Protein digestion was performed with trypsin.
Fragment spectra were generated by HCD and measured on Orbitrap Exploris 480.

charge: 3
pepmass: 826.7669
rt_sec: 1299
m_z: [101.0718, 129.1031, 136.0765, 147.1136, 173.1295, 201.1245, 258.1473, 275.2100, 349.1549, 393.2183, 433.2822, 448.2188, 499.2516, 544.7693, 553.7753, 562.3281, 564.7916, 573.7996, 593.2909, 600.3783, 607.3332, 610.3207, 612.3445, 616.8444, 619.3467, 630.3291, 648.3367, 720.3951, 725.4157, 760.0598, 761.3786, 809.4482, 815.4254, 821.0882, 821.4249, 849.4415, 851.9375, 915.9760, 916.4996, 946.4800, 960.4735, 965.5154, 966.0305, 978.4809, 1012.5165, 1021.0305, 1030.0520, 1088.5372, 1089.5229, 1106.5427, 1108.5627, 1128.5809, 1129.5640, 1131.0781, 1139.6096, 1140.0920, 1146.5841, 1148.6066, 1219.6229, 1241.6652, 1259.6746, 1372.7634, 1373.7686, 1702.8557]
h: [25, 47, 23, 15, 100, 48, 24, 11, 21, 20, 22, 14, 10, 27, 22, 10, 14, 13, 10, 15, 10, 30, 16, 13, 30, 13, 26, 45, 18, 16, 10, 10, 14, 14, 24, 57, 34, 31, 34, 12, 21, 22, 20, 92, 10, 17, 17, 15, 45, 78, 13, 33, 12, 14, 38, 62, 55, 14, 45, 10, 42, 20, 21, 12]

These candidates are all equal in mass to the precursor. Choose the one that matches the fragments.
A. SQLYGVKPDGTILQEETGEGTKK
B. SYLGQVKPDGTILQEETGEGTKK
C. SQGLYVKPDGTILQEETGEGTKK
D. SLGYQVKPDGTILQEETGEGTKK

Candidate D: SLGYQVKPDGTILQEETGEGTKK. Matched b and y ions per candidate: 23 for A, 23 for B, 23 for C and 25 for D.

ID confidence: 0.99
Peak annotations:
ion	m/z
y1+ +K	147.1136
y2+ +K	275.2100
y4+ +GT	433.2822
y5+ +E	562.3281
y6+ +G	619.3467
y7+ +T	720.3951
y8+ +E	849.4415
y9+ +E	978.4809
y10+ +Q	1106.5427
y10++	553.7753
y11+ +L	1219.6229
y11++	610.3207
y16+	1702.8557
y16++	851.9375
y17++ +K	915.9760
y18++ +V	965.5154
y21++ +GYQ	1139.6096
y21+++	760.0598
b2+ +SL	201.1245
b3+ +G	258.1473
b6+ +YQV	648.3367
b11+	1146.5841
b11++	573.7996
b12+ +I	1259.6746
b12++	630.3291
b13+ +L	1372.7634
b15++ +QE	815.4254
y1-H2O+	129.1031
y9-H2O+	960.4735
y10-H2O+	1088.5372
y10-NH3+	1089.5229
y10-H2O++	544.7693
y19-NH3++	1021.0305
y21-NH3++	1131.0781
b11-H2O+	1128.5809
b11-NH3+	1129.5640
b11-H2O++	564.7916
b12-H2O+	1241.6652
a2+	173.1295
prec-NH3+++	821.0882
GYQ internal	349.1549
immonium Q	101.0718
immonium Y	136.0765
prec-NH3+++ M+1	821.4249
b13+ M+1	1373.7686